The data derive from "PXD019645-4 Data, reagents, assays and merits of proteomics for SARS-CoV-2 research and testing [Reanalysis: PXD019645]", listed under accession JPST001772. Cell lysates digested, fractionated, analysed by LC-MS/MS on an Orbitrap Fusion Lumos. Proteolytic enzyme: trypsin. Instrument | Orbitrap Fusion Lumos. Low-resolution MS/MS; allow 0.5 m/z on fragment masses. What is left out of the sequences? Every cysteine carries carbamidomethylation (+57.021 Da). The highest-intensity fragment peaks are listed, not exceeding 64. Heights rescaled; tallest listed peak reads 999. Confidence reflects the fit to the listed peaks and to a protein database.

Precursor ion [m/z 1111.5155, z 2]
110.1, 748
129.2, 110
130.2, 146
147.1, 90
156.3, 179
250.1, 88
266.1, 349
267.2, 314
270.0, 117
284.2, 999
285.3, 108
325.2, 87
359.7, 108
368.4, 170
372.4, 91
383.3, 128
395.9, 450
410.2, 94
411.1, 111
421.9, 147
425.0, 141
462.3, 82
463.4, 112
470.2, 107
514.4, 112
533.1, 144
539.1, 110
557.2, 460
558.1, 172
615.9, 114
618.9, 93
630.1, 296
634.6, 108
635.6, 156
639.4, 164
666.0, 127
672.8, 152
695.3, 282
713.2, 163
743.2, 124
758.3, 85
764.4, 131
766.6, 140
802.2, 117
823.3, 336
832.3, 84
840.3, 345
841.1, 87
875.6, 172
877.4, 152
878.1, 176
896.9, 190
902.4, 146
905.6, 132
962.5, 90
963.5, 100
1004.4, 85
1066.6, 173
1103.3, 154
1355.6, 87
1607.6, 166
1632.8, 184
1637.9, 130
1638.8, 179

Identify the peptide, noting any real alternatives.
RAGSSGNSCITYQPSVSGEHK 99%

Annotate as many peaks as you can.
imm H (110.1); a1 or y1-H2O (129.2); y1 (147.1); y2-H2O (266.1); y2 (284.2); y4 (470.2); y5 (557.2); y5 M+1 (558.1); b7 (630.1); y7 (743.2); y8-NH3 (823.3); y8 (840.3); b9 (877.4); b18++ (905.6); precursor-NH3++ (1103.3)